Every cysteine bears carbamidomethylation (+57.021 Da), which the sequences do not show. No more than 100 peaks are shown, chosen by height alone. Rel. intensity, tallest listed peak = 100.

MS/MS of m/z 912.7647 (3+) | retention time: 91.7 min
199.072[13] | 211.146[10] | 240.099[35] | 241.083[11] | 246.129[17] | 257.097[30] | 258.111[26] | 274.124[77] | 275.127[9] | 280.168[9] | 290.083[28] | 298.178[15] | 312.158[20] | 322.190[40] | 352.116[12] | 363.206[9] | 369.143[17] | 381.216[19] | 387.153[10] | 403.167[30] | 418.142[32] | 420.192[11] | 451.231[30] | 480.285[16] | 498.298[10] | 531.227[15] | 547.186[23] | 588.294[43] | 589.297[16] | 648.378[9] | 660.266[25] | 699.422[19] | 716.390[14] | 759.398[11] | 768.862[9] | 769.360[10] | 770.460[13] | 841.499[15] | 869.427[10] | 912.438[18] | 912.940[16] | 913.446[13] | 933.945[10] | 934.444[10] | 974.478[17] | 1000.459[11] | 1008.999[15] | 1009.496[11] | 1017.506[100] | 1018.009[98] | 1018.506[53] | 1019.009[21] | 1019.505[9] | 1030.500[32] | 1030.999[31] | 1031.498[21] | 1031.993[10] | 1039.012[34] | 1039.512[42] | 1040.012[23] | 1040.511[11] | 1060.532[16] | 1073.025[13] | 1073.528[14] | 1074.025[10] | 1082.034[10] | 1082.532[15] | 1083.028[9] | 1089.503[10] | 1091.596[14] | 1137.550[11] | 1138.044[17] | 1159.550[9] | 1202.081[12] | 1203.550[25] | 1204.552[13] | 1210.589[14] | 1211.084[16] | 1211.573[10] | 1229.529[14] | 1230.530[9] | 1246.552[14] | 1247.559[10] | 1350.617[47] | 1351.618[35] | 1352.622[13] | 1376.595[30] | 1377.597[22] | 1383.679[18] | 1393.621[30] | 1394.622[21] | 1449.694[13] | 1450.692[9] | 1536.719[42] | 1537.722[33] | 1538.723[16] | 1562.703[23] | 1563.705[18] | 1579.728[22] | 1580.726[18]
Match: unknown

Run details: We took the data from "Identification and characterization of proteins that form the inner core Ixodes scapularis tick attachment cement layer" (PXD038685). Species listed for the study: Ixodes scapularis and Oryctolagus cuniculus. Laser-captured cement from skin cryosections extracted in urea buffer, reduced (TCEP), alkylated (iodoacetamide), trypsin-digested in solution; nanoflow reversed-phase C18 LC-MS/MS on Easy NanoLC II with Q Exactive, searched against tick and rabbit proteins. Sample details: extract: urea protein extract, trypsin digest. For digestion, trypsin was used. For these measurements the instrument was Q Exactive HF.